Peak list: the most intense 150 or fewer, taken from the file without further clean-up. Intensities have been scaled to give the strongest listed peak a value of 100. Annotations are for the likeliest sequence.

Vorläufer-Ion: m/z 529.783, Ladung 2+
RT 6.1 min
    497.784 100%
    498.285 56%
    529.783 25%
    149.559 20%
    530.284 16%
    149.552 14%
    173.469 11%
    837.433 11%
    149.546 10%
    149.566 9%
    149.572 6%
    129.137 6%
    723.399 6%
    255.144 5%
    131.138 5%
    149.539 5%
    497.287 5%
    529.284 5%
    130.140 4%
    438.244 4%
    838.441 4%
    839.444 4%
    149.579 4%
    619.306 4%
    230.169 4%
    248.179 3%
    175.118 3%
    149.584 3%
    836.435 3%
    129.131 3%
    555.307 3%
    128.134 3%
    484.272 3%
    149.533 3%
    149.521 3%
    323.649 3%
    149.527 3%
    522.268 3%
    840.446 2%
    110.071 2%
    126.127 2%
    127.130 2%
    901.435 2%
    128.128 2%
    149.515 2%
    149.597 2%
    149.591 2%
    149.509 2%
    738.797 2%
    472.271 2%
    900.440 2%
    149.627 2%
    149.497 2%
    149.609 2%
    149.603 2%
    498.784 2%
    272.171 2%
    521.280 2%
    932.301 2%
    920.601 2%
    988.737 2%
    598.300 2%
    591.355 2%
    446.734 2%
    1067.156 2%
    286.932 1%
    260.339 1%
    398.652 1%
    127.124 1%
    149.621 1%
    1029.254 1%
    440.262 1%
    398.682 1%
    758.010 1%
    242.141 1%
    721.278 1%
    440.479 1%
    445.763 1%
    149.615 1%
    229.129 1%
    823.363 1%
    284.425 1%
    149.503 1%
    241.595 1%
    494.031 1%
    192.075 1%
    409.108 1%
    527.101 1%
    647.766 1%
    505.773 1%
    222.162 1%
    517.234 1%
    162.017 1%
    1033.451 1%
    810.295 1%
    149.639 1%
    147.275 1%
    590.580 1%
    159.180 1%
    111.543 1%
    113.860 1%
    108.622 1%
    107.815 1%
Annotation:
* 175.118 = y1 +R
* 272.171 = y2 +P
* 440.262 = y4 +PA
* 472.271 = b3 +(+229.16)-GQG
* 619.306 = b4 +M(+15.99)
* 255.144 = y2-NH3
* 555.307 = b4-CH4SO
* 723.399 = b6-CH4SO
* 497.784 = precursor-CH4SO^2
* 529.783 = precursor^2
* 230.169 = tag ion
* 126.127 = reporter ion
* 127.124 = reporter ion
* 127.130 = reporter ion
* 128.128 = reporter ion
* 128.134 = reporter ion
* 129.131 = reporter ion
* 129.137 = reporter ion
* 130.140 = reporter ion
* 131.138 = reporter ion
* 498.285 = precursor-CH4SO^2 isotope
* 498.784 = precursor-CH4SO^2 2nd isotope
* 530.284 = precursor^2 isotope
Peptide call: (+229.16)-GQGM(+15.99)PAPR [probable]
PTMs: a TMT 6/10/11-plex tag on the N-terminus and oxidation on M4; Chemical formula: C41[13C]4H76N13[15N]O13S; Intensity explained: 54%; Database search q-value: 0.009; Neutral mass: 1057.551 Da; Order taken from the database: G1-G3, P5-A6

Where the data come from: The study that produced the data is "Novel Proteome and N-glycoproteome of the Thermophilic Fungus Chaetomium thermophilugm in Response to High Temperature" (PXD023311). This sample is of Thermochaetoides thermophila origin. The sample: strain: CGMCC 3.17990; material: mycelium; medium: CCM medium; time: 3 days growth; temperature: 30, 50 and 55 °C mixed in one TMT set; fraction: 10. Cleaved with trypsin. Run on Q Exactive Plus, fragmented with HCD.